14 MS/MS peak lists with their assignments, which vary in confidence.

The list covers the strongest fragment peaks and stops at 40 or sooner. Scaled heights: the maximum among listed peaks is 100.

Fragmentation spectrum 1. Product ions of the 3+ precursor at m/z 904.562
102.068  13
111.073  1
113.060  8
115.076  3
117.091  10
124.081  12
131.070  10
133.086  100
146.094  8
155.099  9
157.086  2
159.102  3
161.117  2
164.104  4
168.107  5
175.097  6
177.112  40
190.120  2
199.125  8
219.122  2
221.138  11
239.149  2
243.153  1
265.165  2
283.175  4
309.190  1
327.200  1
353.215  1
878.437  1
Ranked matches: no confident match

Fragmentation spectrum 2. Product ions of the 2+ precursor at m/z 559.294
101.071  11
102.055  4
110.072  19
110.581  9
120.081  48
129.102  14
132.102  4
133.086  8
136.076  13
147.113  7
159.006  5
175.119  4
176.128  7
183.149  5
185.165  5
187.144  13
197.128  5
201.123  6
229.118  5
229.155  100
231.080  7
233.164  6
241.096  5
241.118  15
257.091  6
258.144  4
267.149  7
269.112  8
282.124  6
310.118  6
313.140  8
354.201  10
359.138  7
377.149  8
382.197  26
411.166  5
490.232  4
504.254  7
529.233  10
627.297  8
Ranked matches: none found

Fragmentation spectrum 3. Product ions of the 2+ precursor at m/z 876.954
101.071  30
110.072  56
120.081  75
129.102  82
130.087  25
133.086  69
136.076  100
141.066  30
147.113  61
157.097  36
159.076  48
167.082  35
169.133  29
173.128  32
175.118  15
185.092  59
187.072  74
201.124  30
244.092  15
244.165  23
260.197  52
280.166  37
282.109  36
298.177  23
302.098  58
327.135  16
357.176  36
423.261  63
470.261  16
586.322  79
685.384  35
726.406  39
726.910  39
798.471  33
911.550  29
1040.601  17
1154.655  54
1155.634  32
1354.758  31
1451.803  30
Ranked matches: unassigned

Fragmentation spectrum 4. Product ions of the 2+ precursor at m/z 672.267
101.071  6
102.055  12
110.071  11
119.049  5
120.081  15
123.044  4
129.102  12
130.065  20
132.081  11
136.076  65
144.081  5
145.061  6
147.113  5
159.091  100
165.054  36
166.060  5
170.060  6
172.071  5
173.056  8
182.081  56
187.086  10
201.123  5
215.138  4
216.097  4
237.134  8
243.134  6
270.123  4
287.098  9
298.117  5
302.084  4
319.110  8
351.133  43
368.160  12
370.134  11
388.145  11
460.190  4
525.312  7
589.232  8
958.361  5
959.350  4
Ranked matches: none found

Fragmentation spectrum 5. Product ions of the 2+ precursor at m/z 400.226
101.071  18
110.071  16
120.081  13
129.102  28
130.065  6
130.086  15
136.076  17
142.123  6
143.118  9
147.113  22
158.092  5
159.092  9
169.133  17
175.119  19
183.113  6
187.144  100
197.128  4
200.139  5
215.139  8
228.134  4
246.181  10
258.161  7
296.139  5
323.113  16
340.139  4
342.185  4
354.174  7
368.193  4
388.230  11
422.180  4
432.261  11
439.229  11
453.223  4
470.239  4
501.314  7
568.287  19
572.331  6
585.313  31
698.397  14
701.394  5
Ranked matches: {"TLSHVSR": 0.65}
Explained peaks:
101.071  18 unassigned
110.071  16 imm H
120.081  13 unassigned
129.102  28 unassigned
130.065  6 unassigned
130.086  15 unassigned
136.076  17 unassigned
142.123  6 unassigned
143.118  9 unassigned
147.113  22 unassigned
158.092  5 y1-NH3
159.092  9 unassigned
169.133  17 unassigned
175.119  19 y1
183.113  6 unassigned
187.144  100 a2
197.128  4 b2-H2O
200.139  5 unassigned
215.139  8 b2
228.134  4 unassigned
246.181  10 unassigned
258.161  7 unassigned
296.139  5 unassigned
323.113  16 unassigned
340.139  4 unassigned
342.185  4 unassigned
354.174  7 unassigned
368.193  4 unassigned
388.230  11 unassigned
422.180  4 unassigned
432.261  11 unassigned
439.229  11 b4
453.223  4 unassigned
470.239  4 unassigned
501.314  7 unassigned
568.287  19 y5-NH3
572.331  6 unassigned
585.313  31 y5
698.397  14 y6
701.394  5 unassigned

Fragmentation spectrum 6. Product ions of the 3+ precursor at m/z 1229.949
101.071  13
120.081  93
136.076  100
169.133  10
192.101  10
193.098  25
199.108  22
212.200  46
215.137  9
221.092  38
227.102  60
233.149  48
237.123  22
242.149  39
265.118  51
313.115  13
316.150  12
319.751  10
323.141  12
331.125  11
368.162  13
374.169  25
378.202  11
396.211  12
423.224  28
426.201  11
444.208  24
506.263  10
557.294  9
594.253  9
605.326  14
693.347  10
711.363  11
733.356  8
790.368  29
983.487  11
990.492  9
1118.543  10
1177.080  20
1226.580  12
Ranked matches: none found

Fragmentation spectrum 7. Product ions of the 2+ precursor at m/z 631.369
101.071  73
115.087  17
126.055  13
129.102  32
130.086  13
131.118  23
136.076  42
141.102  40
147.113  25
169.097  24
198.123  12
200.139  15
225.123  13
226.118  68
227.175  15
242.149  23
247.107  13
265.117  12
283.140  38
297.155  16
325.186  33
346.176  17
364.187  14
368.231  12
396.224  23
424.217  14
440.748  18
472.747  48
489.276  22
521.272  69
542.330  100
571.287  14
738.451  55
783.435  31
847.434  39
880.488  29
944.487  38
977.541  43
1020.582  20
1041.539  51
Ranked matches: {"IQGPQPVPGQIK": 0.85}
Modified residues: none | Explained intensity: 38% | Order not fixed by the main ion series: I1-Q2, G3-P4, P6-V7, P8-I11
Explained peaks:
101.071  73 imm Q
115.087  17 unassigned
126.055  13 unassigned
129.102  32 y1-H2O
130.086  13 y1-NH3
131.118  23 unassigned
136.076  42 unassigned
141.102  40 unassigned
147.113  25 y1
169.097  24 unassigned
198.123  12 unassigned
200.139  15 unassigned
225.123  13 b2-NH3
226.118  68 unassigned
227.175  15 unassigned
242.149  23 b2
247.107  13 unassigned
265.117  12 unassigned
283.140  38 internal-QGP
297.155  16 unassigned
325.186  33 internal-QPV
346.176  17 unassigned
364.187  14 unassigned
368.231  12 a4
396.224  23 b4
424.217  14 unassigned
440.748  18 unassigned
472.747  48 unassigned
489.276  22 unassigned
521.272  69 unassigned
542.330  100 y5
571.287  14 unassigned
738.451  55 y7
783.435  31 unassigned
847.434  39 unassigned
880.488  29 unassigned
944.487  38 unassigned
977.541  43 unassigned
1020.582  20 y10
1041.539  51 unassigned

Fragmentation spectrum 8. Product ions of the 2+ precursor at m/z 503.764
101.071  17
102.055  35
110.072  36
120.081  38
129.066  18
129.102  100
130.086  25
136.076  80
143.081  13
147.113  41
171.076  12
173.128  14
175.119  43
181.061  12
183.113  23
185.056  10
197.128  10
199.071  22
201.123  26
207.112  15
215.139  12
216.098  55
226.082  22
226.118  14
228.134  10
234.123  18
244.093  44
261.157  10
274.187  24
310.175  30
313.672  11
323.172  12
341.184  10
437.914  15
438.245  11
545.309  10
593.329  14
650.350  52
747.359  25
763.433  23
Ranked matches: {"ENIEFNLK": 0.80}
Explained peaks:
101.071  17 unassigned
102.055  35 a1
110.072  36 unassigned
120.081  38 imm F
129.066  18 unassigned
129.102  100 y1-H2O
130.086  25 y1-NH3
136.076  80 unassigned
143.081  13 unassigned
147.113  41 y1
171.076  12 unassigned
173.128  14 unassigned
175.119  43 unassigned
181.061  12 unassigned
183.113  23 unassigned
185.056  10 unassigned
197.128  10 unassigned
199.071  22 unassigned
201.123  26 unassigned
207.112  15 unassigned
215.139  12 unassigned
216.098  55 a2
226.082  22 b2-H2O
226.118  14 unassigned
228.134  10 unassigned
234.123  18 unassigned
244.093  44 b2
261.157  10 y4 2+
274.187  24 unassigned
310.175  30 unassigned
313.672  11 unassigned
323.172  12 unassigned
341.184  10 unassigned
437.914  15 unassigned
438.245  11 unassigned
545.309  10 unassigned
593.329  14 unassigned
650.350  52 y5
747.359  25 unassigned
763.433  23 y6

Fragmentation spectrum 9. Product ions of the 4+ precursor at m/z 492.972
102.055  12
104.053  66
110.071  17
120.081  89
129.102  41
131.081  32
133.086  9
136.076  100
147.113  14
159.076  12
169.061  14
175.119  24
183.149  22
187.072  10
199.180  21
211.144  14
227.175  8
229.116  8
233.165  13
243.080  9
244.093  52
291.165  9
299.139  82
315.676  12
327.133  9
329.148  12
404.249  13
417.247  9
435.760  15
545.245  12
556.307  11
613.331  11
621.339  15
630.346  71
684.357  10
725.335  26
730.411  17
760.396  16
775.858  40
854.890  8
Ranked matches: no confident match

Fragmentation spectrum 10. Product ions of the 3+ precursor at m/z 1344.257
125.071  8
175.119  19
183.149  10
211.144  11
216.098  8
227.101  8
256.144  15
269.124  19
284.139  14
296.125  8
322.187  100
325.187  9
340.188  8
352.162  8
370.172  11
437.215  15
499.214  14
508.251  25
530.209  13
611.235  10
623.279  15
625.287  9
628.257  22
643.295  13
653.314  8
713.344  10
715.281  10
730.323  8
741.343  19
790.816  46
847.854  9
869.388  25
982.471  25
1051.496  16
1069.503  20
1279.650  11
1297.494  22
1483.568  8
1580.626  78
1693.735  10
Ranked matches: unknown

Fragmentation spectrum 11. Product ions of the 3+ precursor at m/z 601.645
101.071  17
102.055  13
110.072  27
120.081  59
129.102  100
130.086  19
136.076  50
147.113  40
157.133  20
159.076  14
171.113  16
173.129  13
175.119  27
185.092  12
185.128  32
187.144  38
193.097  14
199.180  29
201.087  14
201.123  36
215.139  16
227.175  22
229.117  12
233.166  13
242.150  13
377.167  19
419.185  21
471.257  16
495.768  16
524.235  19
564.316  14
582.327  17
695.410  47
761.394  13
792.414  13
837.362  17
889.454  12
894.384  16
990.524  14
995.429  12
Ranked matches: no confident match

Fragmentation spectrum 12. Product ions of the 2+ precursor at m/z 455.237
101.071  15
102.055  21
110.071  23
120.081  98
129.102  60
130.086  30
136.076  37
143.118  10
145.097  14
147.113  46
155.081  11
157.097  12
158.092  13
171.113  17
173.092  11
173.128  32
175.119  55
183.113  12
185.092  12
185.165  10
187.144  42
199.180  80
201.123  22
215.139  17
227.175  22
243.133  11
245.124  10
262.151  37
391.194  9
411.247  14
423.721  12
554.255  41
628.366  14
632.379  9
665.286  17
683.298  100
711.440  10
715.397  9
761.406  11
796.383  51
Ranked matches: {"ILEYESR": 0.95}
Modified residues: none | Explained intensity: 48% | From protein: Cullin-2 (Cul2, Q9V9R2) | Order not fixed by the main ion series: none
Explained peaks:
101.071  15 unassigned
102.055  21 imm E
110.071  23 unassigned
120.081  98 unassigned
129.102  60 unassigned
130.086  30 unassigned
136.076  37 imm Y
143.118  10 unassigned
145.097  14 unassigned
147.113  46 unassigned
155.081  11 unassigned
157.097  12 unassigned
158.092  13 y1-NH3
171.113  17 unassigned
173.092  11 unassigned
173.128  32 unassigned
175.119  55 y1
183.113  12 unassigned
185.092  12 unassigned
185.165  10 unassigned
187.144  42 unassigned
199.180  80 a2
201.123  22 unassigned
215.139  17 internal-LE-CO
227.175  22 b2
243.133  11 internal-LE
245.124  10 y2-NH3
262.151  37 y2
391.194  9 y3
411.247  14 unassigned
423.721  12 unassigned
554.255  41 y4
628.366  14 unassigned
632.379  9 unassigned
665.286  17 y5-H2O
683.298  100 y5
711.440  10 unassigned
715.397  9 unassigned
761.406  11 unassigned
796.383  51 y6

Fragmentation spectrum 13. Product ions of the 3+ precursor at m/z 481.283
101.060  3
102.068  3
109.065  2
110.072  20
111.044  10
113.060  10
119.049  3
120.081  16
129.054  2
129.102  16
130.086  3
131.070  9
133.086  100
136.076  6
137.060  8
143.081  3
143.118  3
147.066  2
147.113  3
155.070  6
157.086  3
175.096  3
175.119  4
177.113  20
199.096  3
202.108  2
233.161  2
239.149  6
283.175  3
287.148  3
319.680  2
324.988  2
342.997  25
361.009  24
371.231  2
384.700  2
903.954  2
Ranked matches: unidentified

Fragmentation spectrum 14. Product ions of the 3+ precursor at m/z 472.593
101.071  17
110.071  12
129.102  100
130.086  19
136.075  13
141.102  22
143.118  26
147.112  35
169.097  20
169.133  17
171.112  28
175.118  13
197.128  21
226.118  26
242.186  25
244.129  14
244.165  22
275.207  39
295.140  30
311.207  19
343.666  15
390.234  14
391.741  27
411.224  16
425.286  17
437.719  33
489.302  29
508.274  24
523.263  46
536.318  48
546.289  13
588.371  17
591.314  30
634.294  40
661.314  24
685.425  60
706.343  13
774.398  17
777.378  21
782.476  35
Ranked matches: no confident match

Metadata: Taxon: Drosophila melanogaster. Proteins were cut into peptides with trypsin. Setup: Q Exactive, HCD.